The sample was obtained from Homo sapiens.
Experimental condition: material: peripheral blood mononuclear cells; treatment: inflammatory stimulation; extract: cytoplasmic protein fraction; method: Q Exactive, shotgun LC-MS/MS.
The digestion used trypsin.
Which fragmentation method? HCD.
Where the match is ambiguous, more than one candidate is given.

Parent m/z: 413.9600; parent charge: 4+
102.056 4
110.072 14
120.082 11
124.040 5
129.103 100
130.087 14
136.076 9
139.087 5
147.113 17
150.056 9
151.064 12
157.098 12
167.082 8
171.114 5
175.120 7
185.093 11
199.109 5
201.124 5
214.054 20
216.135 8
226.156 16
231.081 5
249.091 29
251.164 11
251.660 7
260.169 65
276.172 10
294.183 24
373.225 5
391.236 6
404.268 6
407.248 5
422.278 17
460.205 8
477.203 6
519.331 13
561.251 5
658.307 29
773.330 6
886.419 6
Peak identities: 102.06 = immonium E, 120.08 = immonium F, 129.10 = y(1)-H2O, 130.09 = y(1)-NH3, 147.11 = y(1), 185.09 = b(2)-CH4SO, 231.08 = b(2)-H2O, 249.09 = b(2), 260.17 = y(4) 2+, 276.17 = y(2)-H2O, 294.18 = y(2), 373.23 = internal-PKF, 404.27 = y(3)-H2O, 422.28 = y(3), 460.21 = internal-SKED, 477.20 = b(4), 519.33 = y(4), 658.31 = internal-PTSKED
Peptide call: TM(ox)IDPTSKEDPKFK, probability 90%
Mods: oxidation on M2
Chemical formula: C72H117N17O25S
Monoisotopic mass: 1651.8127 Da
Bond coverage: 6 of 13
Protein's organism: Homo sapiens
Neutral mass: 1651.811 Da
Order taken from the database: T1-M2, I3-D4, P5-D10